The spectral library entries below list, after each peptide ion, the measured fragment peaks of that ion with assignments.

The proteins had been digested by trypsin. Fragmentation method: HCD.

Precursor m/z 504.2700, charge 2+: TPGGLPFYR
  120.081=36 = immonium F
  127.087=6 = int PG-CO
  127.191=6
  129.066=3
  129.102=58
  130.086=13
  136.076=20 = immonium Y
  141.101=2
  143.118=3
  147.113=24
  153.103=6
  155.081=10 = int PG
  157.097=2
  157.135=2
  158.092=2 = y1-NH3
  159.077=2
  159.092=2
  169.097=3
  169.133=6
  171.113=30 = a2
  173.128=7
  174.055=2
  175.119=22 = y1
  177.102=3
  181.096=3 = b2-H2O
  183.113=2
  183.149=3
  185.164=2
  186.123=3
  187.071=2
  187.107=3
  187.144=5
  197.129=12
  197.717=6
  199.108=14 = b2
  201.124=9
  204.135=15
  212.103=23 = int PGG
  215.139=8
  217.134=3 = int PF-CO
  219.149=2
  230.114=2
  233.164=2
  238.119=2 = b3-H2O
  240.097=2
  242.185=2
  244.166=7
  245.129=10 = int PF
  249.161=2
  256.128=2 = b3
  260.195=4
  261.160=2
  263.139=8
  283.145=2 = y4-NH3++
  288.203=43
  291.657=2 = y4++
  295.140=2 = b4-H2O
  297.192=29
  303.374=3
  303.416=19
  313.151=7 = b4
  317.218=7
  321.156=2 = y2-NH3
  325.187=15 = int PGGL
  354.215=2
  358.209=8
  398.239=3 = a5
  408.222=7 = b5-H2O
  426.234=2 = b5
  428.261=2
  447.247=3
  453.678=3
  453.745=47 = y8++
  455.272=5
  456.253=2
  457.279=2
  473.248=2
  485.247=3 = y3
  486.257=2
  495.269=13 = prec-H2O++
  534.271=2
  565.278=8 = y4-NH3
  582.304=99 = y4
  650.325=3
  655.429=2
  677.359=2
  690.345=6
  695.384=7 = y5
  702.836=3
  713.419=7
  742.381=2
  752.408=24 = y6
  759.389=3
  796.432=5
  804.423=2
  809.431=100 = y7
  812.489=3
  878.457=14
  906.486=11 = y8
  907.473=3
Match confidence: firm, 99%

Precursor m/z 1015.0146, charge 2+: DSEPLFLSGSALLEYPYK
  120.081=26 = immonium F
  126.924=3
  126.949=6
  129.102=12 = y1-H2O
  130.086=4 = y1-NH3
  136.063=4
  136.075=17 = immonium Y
  147.113=12 = y1
  152.057=4
  171.113=4
  175.119=6
  183.149=52 = int PL-CO
  185.056=5 = b2-H2O
  185.092=6
  186.124=3
  199.071=7
  199.089=4
  199.108=4 = int EP-CO
  201.123=4 = int LS
  203.067=10 = b2
  211.144=47 = int PL
  213.088=4
  213.158=4
  226.119=4
  227.102=24 = int EP
  228.134=4
  228.170=6
  229.120=4
  233.128=6 = int YP-CO
  233.166=6
  244.092=3
  247.143=3
  261.123=13 = int YP
  261.156=4
  284.125=3
  294.178=4
  296.124=6
  301.186=3
  310.177=4 = y2
  314.098=13 = b3-H2O
  325.185=3
  326.170=4
  330.219=4
  332.109=5 = b3
  332.159=3
  358.212=51 = int PLF
  392.181=4
  407.229=63 = y3
  409.210=6
  429.161=13 = b4
  443.301=5
  469.243=6
  471.298=4 = int PLFL
  473.237=11
  524.234=5 = b5-H2O
  542.245=16 = b5
  552.284=4 = y4-H2O
  556.272=3
  570.291=58 = y4
  586.330=6
  671.300=12 = b6-H2O
  689.315=13 = b6
  699.329=21 = y5
  708.315=4
  759.350=4
  774.395=4
  802.393=11 = b7
  812.416=22 = y6
  821.399=4
  849.465=18 = y15++
  925.494=15 = y7
  996.538=11 = y8
  1009.477=4
  1079.554=10
  1083.565=13 = y9
  1140.595=50 = y10
  1227.627=100 = y11
  1306.658=6
  1322.704=4 = y12-H2O
  1340.709=73 = y12
  1487.779=49 = y13
  1600.831=5
  1697.894=14 = y15
Match confidence: firm, 99%